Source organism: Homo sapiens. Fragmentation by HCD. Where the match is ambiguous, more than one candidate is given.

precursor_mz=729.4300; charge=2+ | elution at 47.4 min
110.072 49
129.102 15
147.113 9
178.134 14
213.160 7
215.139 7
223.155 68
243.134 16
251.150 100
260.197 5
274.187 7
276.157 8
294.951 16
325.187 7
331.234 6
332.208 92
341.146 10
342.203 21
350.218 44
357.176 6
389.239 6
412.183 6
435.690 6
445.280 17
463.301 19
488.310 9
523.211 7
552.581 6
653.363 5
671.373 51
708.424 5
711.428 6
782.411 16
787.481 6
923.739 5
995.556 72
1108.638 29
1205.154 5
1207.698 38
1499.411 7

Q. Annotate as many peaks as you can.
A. y1 +K (147.113); y2 +L (260.197); y3 +A (331.234); y4 +N (445.280); y6 +PE (671.373); y9 +PVQ (995.556); y10 +L (1108.638); y11 +V (1207.698); b2 +HL (251.150); b3 +V (350.218); b4 +L (463.301); b7 +PVQ (787.481); y1-H2O (129.102); y6-H2O (653.363); y7-NH3 (782.411); b3-H2O (332.208); a2 (223.155); internal LV (213.160); internal PVQ (325.187); internal PEN (341.146); internal PENA (412.183); immonium H (110.072)

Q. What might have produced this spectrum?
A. HLVLPVQPENALK
Probability: 0.99

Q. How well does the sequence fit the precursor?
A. +3.6 ppm, based on a calculated m/z of 729.4274.